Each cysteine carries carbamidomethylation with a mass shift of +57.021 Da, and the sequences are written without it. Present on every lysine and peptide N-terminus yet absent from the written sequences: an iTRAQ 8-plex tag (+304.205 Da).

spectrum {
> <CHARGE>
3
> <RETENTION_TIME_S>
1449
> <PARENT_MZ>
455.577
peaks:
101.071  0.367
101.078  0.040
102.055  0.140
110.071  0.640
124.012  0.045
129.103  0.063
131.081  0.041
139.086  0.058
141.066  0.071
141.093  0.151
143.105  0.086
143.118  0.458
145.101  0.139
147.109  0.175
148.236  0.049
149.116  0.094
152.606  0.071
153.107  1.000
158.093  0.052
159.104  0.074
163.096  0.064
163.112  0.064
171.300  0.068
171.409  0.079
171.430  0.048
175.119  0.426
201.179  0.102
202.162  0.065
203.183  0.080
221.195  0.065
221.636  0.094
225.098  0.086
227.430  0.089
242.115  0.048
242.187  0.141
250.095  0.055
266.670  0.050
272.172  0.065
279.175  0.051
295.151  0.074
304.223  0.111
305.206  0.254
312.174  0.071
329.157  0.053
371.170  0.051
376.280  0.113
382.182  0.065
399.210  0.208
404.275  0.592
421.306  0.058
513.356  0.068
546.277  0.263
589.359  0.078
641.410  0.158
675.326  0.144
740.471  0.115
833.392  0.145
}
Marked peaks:
ion	m/z
Q immonium	101.07
E immonium	102.06
H immonium	110.07
y1-NH3	158.09
y1	175.12
y2-NH3	295.15
y2	312.17
y5-H2O++	329.16
a1	376.28
y3-NH3	382.18
y3	399.21
b1	404.28
y4	546.28
b3	589.36
y5	675.33
y7	833.39
Match: VQGTEFSHR
Conf.: almost certain
Mods: only the fixed ones; Formula: C52[13C]7H93N18[15N]O18; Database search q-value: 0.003; Source protein: Apolipoprotein B (APOB, A0A452EWI1); Protein positions: 1902-1910; Organism: Capra hircus; Observed mass: 1363.709 Da

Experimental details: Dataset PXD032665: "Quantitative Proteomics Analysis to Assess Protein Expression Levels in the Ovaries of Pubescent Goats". The analysed material came from Capra hircus. Conditions of this sample: strain: Anhui white goat; material: ovary; itraq mix: prepubertal and pubertal ovaries. Enzymatic digestion was performed using trypsin. Instrument = Q Exactive HF.